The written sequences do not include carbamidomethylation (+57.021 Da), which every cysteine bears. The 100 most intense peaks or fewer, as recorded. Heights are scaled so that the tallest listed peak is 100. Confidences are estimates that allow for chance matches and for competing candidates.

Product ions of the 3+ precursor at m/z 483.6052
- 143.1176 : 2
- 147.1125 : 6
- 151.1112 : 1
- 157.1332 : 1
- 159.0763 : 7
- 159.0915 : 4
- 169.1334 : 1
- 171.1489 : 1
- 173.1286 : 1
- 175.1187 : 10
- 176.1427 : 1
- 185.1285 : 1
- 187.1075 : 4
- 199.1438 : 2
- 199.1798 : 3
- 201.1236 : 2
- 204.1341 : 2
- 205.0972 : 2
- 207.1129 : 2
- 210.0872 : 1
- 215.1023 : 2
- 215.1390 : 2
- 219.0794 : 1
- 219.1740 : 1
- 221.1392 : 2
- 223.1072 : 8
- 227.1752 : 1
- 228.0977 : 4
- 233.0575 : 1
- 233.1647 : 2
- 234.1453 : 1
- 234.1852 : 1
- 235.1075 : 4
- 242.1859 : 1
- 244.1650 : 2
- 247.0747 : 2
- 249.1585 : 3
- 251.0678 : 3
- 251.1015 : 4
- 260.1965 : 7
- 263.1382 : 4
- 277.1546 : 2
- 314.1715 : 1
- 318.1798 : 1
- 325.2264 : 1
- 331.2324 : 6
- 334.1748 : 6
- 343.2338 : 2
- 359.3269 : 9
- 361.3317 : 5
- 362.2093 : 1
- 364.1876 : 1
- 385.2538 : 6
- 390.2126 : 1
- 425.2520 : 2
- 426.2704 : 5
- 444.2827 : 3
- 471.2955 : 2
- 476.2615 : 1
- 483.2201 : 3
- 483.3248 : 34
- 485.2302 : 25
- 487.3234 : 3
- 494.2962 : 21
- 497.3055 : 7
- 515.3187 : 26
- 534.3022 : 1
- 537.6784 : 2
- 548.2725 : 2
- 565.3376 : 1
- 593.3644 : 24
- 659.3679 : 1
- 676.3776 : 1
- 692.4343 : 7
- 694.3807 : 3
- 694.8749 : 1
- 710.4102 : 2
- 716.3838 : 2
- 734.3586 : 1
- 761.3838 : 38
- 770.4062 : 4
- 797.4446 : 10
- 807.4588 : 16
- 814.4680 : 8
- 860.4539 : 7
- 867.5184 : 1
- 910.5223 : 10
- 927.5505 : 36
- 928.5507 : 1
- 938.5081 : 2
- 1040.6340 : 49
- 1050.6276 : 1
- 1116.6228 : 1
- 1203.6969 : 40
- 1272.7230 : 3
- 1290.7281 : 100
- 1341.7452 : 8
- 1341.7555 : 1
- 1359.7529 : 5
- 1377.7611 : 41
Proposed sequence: ASSYILSWRPLR - 0.99
Precursor mass error: +0.1 ppm
Intensity explained: 51%
From protein: Collagen alpha-1(VII) chain (COL7A1, Q02388)
Taxon: Homo sapiens
Observed mass: 1447.794 Da
Order taken from the database: S7-R9, P10-L11
Marked peaks: 175.1187 is y1 | 385.2538 is y3 | 814.4680 is y6 | 927.5505 is y7 | 1040.6340 is y8 | 1203.6969 is y9 | 1290.7281 is y10 | 1377.7611 is y11 | 159.0763 is b2 | 710.4102 is y5-NH3 | 797.4446 is y6-NH3 | 910.5223 is y7-NH3 | 1272.7230 is y10-H2O | 1359.7529 is y11-H2O | 228.0977 is b3-H2O | 173.1286 is internal-LS-CO | 199.1798 is internal-IL-CO | 201.1236 is internal-LS | 223.1072 is internal-SY-CO | 227.1752 is internal-IL | 249.1585 is internal-YI-CO | 251.1015 is internal-SY | 277.1546 is internal-YI | 364.1876 is internal-SYI | 159.0915 is imm(W) | 928.5507 is y7 13C

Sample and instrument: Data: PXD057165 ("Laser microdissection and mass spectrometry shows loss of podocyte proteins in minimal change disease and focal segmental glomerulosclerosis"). Taxon: Homo sapiens. Sample details: material: kidney glomeruli (laser-microdissected, FFPE biopsy); clinical group: membranous nephropathy. The proteins underwent trypsin digestion. MS/MS acquired on Q Exactive.